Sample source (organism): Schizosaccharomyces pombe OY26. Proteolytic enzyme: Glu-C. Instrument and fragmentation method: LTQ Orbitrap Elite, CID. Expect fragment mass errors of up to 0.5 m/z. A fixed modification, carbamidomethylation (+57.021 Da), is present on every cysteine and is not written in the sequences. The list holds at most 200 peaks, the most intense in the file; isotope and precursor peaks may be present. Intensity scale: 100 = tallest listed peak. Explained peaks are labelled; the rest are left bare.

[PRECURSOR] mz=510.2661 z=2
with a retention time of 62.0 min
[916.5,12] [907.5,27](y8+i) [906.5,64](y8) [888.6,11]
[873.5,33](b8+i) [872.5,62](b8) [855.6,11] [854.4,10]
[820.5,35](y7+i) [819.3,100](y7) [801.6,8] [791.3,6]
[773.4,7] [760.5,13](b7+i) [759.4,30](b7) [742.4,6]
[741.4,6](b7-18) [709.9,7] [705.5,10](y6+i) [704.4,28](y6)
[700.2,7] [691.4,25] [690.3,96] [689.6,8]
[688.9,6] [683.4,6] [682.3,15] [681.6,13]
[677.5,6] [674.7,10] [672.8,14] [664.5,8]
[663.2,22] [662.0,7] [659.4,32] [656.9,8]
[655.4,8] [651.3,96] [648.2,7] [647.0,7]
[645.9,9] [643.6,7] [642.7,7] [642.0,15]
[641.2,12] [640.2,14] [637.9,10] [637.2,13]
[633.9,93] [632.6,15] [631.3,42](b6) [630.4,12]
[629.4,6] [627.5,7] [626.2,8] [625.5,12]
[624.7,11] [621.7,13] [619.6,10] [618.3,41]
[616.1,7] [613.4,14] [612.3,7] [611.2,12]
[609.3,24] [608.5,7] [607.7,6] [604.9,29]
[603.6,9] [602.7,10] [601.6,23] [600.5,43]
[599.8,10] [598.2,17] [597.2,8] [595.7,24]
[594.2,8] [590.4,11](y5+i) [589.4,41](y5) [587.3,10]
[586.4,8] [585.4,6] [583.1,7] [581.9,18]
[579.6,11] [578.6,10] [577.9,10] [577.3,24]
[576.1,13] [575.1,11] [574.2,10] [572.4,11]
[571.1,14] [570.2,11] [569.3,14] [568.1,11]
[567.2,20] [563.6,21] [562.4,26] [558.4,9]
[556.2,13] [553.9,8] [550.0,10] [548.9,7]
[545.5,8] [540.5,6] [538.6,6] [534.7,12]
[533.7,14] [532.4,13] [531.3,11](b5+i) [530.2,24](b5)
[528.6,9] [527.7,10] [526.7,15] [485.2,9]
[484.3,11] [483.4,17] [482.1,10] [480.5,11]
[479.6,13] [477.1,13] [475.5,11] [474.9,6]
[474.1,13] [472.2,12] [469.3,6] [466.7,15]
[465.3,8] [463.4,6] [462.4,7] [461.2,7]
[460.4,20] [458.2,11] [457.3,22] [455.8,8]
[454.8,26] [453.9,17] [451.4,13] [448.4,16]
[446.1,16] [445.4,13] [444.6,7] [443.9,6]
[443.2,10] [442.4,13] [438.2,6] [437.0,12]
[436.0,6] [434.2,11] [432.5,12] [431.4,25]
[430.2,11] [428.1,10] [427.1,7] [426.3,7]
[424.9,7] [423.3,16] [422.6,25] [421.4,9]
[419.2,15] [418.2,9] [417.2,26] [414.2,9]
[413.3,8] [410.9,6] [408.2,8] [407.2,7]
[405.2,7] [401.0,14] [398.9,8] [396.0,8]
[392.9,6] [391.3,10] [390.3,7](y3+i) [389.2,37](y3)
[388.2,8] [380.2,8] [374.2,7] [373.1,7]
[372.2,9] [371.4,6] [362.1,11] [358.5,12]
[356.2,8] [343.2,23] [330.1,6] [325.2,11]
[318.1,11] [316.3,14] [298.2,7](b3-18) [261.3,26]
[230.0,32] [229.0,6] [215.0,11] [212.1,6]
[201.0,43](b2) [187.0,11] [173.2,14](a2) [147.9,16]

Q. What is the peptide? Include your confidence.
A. ISDDVTKIE
Posterior probability: 99%

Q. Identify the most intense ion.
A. That peak, m/z 819.3, is y7: the last 7 residues (DDVTKIE), charge 1+.

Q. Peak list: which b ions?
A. b2, b5, b6, b7 and b8.